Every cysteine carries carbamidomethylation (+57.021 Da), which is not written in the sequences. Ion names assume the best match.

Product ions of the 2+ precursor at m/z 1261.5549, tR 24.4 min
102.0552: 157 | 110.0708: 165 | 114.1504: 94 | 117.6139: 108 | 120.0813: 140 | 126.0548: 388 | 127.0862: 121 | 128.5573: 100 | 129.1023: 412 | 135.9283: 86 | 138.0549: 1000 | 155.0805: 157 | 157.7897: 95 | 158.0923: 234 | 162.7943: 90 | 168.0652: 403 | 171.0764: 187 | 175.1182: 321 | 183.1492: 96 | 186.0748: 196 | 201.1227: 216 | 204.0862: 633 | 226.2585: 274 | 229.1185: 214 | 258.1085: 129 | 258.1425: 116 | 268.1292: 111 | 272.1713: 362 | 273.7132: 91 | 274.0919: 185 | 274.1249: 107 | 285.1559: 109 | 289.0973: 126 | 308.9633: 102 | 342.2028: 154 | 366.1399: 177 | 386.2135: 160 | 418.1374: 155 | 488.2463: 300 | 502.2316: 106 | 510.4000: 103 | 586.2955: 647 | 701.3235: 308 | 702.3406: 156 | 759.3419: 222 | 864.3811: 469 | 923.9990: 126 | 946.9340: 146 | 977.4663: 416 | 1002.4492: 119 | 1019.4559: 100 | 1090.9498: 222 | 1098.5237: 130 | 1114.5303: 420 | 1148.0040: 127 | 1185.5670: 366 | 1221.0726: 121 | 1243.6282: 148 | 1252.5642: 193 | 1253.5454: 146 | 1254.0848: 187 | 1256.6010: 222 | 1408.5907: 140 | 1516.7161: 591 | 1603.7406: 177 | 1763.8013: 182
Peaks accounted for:
175.1182: y1 +R
272.1713: y2 +P
386.2135: y3 +N
586.2955: y5 +AE
701.3235: y6 +D
864.3811: y7 +Y
977.4663: y8 +L
1114.5303: y9 +H
1185.5670: y10 +A
1256.6010: y11 +A
1516.7161: y13 +PY
1603.7406: y14 +S
1763.8013: y15 +C
1090.9498: y18++ +CQE
229.1185: b2 +DI
342.2028: b3 +L
502.2316: b4 +C
759.3419: b6 +QE
1408.5907: b12
158.0923: y1-NH3
201.1227: a2
1252.5642: prec-H2O++
258.1085: internal QE
289.0973: internal CQ
418.1374: internal CQE
102.0552: immonium E
110.0708: immonium H
Interpretation: DILCQECSPYAAHLYDAENPR
How sure: 0.99
Not ruled out: none found
Modified residues: only the fixed ones; Elemental formula: C107H160N30O37S2; Calculated monoisotopic mass: 2521.1002 Da; Share of listed intensity explained: 49%; Bond coverage: 16 of 20; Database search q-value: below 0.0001; Observed mass: 2521.095 Da

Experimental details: The peptides result from digestion with trypsin. Instrument = Orbitrap Exploris 480.